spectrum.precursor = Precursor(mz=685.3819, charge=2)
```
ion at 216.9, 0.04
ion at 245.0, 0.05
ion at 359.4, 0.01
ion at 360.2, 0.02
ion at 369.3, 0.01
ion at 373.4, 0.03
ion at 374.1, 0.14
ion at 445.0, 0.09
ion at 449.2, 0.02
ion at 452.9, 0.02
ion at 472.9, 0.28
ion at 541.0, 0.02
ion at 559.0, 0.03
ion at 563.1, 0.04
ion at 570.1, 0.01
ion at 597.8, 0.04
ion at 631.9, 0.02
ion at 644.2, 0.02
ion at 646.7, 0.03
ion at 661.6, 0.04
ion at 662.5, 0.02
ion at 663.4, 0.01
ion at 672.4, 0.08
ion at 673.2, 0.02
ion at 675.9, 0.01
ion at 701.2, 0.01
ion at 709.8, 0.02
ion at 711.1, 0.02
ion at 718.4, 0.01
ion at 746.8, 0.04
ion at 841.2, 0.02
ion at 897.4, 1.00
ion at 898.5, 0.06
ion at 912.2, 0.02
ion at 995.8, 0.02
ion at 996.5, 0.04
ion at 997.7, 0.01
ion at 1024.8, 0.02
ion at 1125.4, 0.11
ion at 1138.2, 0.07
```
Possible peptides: {"IMEVPVGDALIGR": "confident"}
PTMs: none
Molecular formula: C60H104N16O18S
Calculated mass: 1368.7435 Da
Precursor mass error: +4.2 ppm
Bond coverage: 3 of 12
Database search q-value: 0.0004
From protein: ATP synthase subunit alpha (atpA, A0A2T5IN56)
Position in protein: 94-106
Taxon: Trichococcus patagoniensis
Order not shown by the fragments: I1-M2, P5-R13
Marked peaks:
- 897.4: y9
- 472.9: b4
- 374.1: b3
- 1125.4: y11
- 445.0: a4
- 898.5: y9 M+1
- 245.0: b2
- 216.9: a2
- 996.5: y10
- 563.1: y11(2+)
- 449.2: y9(2+)

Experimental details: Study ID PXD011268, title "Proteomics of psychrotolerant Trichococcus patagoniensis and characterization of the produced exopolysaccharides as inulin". Sample from Trichococcus patagoniensis. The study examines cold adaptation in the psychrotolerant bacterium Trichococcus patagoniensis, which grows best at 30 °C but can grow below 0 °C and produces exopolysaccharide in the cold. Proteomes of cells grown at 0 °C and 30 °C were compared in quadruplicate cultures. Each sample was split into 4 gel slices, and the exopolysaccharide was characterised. Sample conditions: strain: DSM 18806T; material: cells; treatment: growth at 0 °C; extract: French press lysate, in-gel tryptic digest; fraction: gel slice b. Proteins were proteolysed with trypsin. For these measurements the instrument was LTQ Orbitrap and fragmentation was done by CID. Fragment masses are of low resolution, good to about 0.5 m/z.